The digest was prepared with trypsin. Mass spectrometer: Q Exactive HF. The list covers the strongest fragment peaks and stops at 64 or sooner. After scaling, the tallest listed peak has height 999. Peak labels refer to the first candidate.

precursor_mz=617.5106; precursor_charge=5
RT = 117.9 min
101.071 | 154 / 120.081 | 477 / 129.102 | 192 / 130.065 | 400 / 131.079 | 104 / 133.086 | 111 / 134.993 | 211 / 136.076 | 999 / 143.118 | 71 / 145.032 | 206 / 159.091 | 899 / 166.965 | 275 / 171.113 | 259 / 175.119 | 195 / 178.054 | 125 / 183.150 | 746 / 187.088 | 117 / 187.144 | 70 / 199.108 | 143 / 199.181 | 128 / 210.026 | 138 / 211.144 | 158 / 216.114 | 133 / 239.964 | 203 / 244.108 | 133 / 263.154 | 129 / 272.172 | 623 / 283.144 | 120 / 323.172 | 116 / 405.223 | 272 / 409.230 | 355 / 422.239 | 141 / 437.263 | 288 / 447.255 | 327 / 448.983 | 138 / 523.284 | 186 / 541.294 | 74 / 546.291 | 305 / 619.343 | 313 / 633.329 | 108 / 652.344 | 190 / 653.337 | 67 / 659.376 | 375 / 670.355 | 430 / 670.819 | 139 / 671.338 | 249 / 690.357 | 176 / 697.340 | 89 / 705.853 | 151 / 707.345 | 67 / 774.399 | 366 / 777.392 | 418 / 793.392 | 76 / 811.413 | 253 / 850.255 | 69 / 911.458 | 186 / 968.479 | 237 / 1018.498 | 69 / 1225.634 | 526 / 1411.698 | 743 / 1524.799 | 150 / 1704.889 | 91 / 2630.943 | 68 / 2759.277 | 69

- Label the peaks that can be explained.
  y1 +R 175.12; y2 +P 272.17; y3 +H 409.23; y4 +H 546.29; y5 +I 659.38; y6 +D 774.40; y7 +H 911.46; y8 +G 968.48; y13++ 705.85; b2 +TP 199.11; b6 523.28; b7 +F 670.36; b10 +YQG 1018.50; y13-NH3++ 697.34; b7-H2O 652.34; a2 171.11; internal-PI-CO 183.15; internal-PI 211.14; internal-GW-CO 216.11; internal-GW 244.11; internal-PPAG 323.17; internal-PPAGV 422.24; imm Q 101.07; imm F 120.08; imm Y 136.08; imm W 159.09

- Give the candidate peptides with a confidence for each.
  TPPAGVFYQGWSATPIANGSLGHDIHHPR
Certainty: 99%

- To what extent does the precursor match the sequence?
  A theoretical m/z of 617.5105 puts the error at +0.1 ppm.